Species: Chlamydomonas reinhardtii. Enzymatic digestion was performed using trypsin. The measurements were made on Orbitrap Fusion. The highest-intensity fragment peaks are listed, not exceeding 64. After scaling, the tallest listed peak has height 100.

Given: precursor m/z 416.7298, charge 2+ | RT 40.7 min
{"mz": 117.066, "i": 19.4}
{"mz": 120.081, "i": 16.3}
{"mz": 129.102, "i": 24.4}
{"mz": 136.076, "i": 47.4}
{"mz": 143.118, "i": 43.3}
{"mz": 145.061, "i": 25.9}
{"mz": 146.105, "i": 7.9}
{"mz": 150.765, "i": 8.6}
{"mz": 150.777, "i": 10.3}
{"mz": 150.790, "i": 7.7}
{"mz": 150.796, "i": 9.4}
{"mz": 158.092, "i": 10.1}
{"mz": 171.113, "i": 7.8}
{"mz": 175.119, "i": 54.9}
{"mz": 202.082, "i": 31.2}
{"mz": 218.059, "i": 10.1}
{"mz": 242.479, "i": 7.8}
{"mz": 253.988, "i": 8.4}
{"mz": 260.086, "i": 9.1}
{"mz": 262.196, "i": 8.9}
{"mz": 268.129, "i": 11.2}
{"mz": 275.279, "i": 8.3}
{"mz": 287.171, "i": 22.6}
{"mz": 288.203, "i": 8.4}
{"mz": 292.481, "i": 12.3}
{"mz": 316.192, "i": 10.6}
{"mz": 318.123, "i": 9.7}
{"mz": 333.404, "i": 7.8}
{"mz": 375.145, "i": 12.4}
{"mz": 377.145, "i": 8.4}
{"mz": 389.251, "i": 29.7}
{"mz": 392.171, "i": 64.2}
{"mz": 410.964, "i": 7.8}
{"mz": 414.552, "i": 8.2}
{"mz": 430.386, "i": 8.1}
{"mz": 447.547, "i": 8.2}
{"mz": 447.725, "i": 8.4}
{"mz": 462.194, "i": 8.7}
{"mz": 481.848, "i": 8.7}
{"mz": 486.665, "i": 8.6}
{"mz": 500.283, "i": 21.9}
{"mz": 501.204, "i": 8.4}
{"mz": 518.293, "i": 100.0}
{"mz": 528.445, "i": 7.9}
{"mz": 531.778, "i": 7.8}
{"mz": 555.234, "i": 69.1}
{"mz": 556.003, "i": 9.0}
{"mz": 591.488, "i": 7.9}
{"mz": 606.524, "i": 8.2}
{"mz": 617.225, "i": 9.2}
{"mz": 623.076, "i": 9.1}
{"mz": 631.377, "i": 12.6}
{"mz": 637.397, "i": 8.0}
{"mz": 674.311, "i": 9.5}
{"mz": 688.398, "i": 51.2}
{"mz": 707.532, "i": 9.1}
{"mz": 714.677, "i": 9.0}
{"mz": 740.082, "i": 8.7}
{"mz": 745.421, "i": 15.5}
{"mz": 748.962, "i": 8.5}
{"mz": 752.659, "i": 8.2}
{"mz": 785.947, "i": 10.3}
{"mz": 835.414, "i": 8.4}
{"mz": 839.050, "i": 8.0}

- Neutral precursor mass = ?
  M = (m/z − 1.00728) × 2 = 831.445 Da.

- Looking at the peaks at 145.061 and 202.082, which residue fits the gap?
  Delta = 57.021; match: glycine (G) (residue mass 57.021).

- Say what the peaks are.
  y1 (175.119), y2 (288.203), y3 (389.251), y4 (518.293), y5 (631.377), y5^2 (316.192), y6 (688.398), y7 (745.421), b2 (145.061), b3 (202.082), y1-17 (158.092), y4-18 (500.283), a2 (117.066)

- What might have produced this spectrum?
  SGGIETLR
Confidence: secure

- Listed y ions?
  y1, y2, y3, y4, y5, y6 and y7.

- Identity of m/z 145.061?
  That's b2 at m/z 145.061, in other words the first 2 residues (SG), charge 1+.

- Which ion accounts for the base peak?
  The signal at m/z 518.293 is annotated y4: the last 4 residues (ETLR), charge 1+.

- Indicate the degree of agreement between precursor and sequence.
  With a calculated m/z of 416.7298, the error comes to 0.0 ppm.